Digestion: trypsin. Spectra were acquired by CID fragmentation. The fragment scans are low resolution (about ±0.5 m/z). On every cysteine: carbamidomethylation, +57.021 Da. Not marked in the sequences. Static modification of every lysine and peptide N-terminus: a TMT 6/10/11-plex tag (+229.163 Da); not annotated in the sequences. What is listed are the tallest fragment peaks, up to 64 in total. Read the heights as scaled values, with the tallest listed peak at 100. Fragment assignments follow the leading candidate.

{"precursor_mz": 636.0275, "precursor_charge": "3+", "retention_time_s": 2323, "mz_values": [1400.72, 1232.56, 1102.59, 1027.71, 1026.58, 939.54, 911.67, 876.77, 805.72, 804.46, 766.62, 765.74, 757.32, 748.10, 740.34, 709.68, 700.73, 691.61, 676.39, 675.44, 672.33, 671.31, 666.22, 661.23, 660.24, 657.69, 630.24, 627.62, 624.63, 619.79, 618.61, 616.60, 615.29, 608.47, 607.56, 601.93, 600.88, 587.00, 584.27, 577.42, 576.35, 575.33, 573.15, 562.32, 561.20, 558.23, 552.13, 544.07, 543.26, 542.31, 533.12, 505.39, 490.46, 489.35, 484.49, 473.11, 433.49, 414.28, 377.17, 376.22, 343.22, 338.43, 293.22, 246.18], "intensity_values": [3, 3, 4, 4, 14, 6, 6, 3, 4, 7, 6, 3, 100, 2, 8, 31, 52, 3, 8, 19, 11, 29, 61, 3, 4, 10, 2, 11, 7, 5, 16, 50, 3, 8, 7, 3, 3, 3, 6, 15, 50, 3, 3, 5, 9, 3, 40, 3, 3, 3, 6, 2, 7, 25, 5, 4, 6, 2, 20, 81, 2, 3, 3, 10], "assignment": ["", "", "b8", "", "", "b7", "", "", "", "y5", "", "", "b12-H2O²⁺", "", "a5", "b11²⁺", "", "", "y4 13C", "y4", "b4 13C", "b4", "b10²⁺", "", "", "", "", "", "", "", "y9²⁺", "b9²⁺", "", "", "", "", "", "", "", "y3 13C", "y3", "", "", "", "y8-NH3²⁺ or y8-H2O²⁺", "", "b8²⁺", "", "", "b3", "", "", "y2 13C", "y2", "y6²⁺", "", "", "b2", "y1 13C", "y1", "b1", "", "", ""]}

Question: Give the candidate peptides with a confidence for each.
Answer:
- IAQEPGNYEVSIK | confident, 99%

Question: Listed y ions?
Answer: y1, y2, y3, y4, y5, y6 and y9.